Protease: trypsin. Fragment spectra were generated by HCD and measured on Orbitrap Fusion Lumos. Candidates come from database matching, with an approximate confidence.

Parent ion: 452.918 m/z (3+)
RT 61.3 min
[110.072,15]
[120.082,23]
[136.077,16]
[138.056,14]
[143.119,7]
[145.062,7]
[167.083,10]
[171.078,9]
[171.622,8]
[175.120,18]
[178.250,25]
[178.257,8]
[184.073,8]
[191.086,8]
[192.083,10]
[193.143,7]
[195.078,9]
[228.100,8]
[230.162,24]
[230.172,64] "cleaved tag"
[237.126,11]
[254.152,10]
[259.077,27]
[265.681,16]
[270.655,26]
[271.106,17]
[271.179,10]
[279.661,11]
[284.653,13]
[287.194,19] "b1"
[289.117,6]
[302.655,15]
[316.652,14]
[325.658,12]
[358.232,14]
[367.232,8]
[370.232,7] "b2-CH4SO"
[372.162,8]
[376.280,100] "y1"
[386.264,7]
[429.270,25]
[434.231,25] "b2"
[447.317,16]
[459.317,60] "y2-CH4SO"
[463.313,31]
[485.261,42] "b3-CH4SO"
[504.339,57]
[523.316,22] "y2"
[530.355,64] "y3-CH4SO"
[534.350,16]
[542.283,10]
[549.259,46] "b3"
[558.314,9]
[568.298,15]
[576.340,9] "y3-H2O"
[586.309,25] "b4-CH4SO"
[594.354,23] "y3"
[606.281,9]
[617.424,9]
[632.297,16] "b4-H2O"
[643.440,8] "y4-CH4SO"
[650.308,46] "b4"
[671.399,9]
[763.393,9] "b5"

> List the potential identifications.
{"[TMT6plex]-GM[Oxidation]DTLAM[Oxidation]K[TMT6plex]": "very strong"}

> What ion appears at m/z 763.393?
The peak at m/z 763.393 is the ion b5, which here means the first 5 residues (GMDTL), charge 1+.